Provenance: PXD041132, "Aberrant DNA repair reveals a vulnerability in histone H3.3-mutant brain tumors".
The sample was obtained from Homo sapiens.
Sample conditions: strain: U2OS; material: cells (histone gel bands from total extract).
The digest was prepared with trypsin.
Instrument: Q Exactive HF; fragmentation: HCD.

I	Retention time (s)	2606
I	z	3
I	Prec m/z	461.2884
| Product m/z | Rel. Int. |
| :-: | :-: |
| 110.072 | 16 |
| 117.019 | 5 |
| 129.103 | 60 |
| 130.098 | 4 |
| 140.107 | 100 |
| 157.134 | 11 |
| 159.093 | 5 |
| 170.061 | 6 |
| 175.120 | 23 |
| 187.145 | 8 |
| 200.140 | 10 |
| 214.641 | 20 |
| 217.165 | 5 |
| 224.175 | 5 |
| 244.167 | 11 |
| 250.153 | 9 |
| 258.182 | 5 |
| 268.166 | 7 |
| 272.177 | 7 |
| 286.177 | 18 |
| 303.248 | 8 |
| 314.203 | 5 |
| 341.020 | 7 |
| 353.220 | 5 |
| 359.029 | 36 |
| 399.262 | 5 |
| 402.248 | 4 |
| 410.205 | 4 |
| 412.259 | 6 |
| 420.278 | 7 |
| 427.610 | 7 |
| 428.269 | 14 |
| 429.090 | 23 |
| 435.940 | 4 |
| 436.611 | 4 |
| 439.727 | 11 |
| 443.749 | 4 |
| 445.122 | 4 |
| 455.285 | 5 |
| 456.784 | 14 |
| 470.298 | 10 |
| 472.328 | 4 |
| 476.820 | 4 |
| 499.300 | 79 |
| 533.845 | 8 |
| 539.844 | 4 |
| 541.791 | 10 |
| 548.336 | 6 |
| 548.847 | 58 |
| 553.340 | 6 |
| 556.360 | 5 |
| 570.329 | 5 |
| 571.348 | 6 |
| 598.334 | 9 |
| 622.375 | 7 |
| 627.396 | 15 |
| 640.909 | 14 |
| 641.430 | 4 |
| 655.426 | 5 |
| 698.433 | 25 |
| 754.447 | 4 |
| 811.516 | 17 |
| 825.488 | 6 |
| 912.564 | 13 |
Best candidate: TK[Propionyl]K[Propionyl]TLAKPNIR, 0.90
Modifications: propionylation on K2 and propionylation on K3 | Calculated mass: 1380.8453 Da | Matched intensity: 43% | Bond coverage: 9 of 10 | From protein: Trifunctional enzyme subunit beta, mitochondrial (HADHB, P55084) | Organism: Homo sapiens | Observed mass: 1380.843 Da
Ions assigned: y1+ 175.12, AK internal 200.14, y4++ 250.15, a2+ 258.18, b2-H2O+ 268.17, b2+ 286.18, y5++ 314.20, K[Propionyl]TL internal 399.26, y3+ 402.25, y10+++ 427.61, parent-H2O+++ 455.29, y8++ 456.78, b3+ 470.30, y4+ 499.30, y9-H2O++ 539.84, y9++ 548.85, b4-H2O+ 553.34, b4+ 571.35, y5+ 627.40, y10++ 640.91, y6+ 698.43, y7+ 811.52, y8+ 912.56